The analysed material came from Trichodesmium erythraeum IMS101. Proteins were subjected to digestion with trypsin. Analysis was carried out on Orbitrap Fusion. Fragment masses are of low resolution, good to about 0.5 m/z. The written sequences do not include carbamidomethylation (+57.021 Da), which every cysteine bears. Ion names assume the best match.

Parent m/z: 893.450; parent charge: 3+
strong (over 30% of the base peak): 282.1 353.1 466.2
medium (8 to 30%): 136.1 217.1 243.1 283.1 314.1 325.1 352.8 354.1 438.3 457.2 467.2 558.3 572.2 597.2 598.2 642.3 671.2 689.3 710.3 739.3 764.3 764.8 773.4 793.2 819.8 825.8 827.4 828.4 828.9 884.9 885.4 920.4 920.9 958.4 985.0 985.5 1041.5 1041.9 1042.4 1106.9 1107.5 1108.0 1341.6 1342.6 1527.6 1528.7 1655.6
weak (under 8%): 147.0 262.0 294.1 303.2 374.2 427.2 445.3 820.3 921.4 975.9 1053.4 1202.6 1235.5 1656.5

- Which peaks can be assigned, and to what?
  147.0 [y(1)+ +K], 294.1 [y(2)+ +F], 457.2 [y(3)+ +Y], 558.3 [y(4)+ +T], 689.3 [y(5)+ +M], 958.4 [y(8)+ +PGD], 1341.6 [y(12)+], 1527.6 [y(14)+ +GE], 764.3 [y(14)++], 1655.6 [y(15)+ +Q], 828.4 [y(15)++], 884.9 [y(16)++ +L], 920.9 [y(17)++ +A], 985.0 [y(18)++ +E], 1041.9 [y(19)++ +L], 1107.5 [y(20)++ +M], 282.1 [b(3)+ +(-17.03)-QVA], 353.1 [b(4)+ +A], 466.2 [b(5)+ +I], 597.2 [b(6)+ +M], 710.3 [b(7)+ +L], 975.9 [y(18)-H2O++], 325.1 [a(4)+], 671.2 [y(12)++ or y(5)-H2O+], 819.8 [y(15)-NH3++ or y(15)-H2O++], 136.1 [immonium Y], 354.1 [b(4)+ isotope], 467.2 [b(5)+ isotope], 598.2 [b(6)+ isotope], 1342.6 [y(12)+ isotope], 1528.7 [y(14)+ isotope], 1656.5 [y(15)+ isotope]

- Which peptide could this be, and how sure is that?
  {"(-17.03)-QVAAIMLEALQGEGGIRPGDMTYFK": "very strong"}

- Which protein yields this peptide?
  Acetylornithine aminotransferase (argD, Q111I1), residues 204 to 228.

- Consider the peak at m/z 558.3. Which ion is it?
  That's y(4)+ at m/z 558.3, in other words the last 4 residues (TYFK), charge 1+.

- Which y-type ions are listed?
  y1, y2, y3, y4, y5, y8, y12, y14, y15, y16, y17, y18, y19 and y20.

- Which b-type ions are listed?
  b3, b4, b5, b6 and b7.